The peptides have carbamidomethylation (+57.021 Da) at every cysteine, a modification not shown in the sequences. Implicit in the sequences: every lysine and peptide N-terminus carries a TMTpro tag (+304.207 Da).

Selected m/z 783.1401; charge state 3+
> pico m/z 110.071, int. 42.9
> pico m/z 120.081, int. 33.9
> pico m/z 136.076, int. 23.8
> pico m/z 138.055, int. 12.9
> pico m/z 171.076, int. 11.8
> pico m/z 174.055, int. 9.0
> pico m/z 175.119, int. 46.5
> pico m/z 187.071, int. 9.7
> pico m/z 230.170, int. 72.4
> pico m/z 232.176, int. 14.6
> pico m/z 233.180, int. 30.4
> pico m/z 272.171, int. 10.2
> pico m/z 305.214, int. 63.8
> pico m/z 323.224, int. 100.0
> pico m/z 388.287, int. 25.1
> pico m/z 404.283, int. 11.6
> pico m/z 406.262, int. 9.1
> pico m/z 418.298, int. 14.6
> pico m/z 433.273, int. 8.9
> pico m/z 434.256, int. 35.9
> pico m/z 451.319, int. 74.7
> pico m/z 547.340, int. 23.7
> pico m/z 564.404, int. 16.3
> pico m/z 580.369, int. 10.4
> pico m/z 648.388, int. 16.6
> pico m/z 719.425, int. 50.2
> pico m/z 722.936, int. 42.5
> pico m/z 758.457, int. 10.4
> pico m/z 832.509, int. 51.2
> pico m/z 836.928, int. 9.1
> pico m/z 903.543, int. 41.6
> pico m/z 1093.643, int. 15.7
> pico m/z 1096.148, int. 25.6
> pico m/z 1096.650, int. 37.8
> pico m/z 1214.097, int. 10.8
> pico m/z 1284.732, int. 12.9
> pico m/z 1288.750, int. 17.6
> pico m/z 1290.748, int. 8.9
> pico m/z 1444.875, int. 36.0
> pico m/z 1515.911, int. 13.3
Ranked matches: {"EITALAPSTM(+31.99)KIK": 0.90}
Modifications: dioxidation on M10 | Calculated monoisotopic mass: 2346.4014 Da | Error: -1.2 ppm | Order taken from the database: P7-T9, M10-K11
Identified fragments:
mz,ion
451.319,y1+
564.404,y2+
580.369,y4++
1444.875,y7+
722.936,y7++
1515.911,y8+
758.457,y8++
434.256,b1+
547.340,b2+
648.388,b3+
719.425,b4+
832.509,b5+
903.543,b6+
406.262,a1+
305.214,whole tag

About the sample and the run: organism=Homo sapiens. Digestion of the proteins employed trypsin. Measured on Orbitrap Exploris 480 (HCD).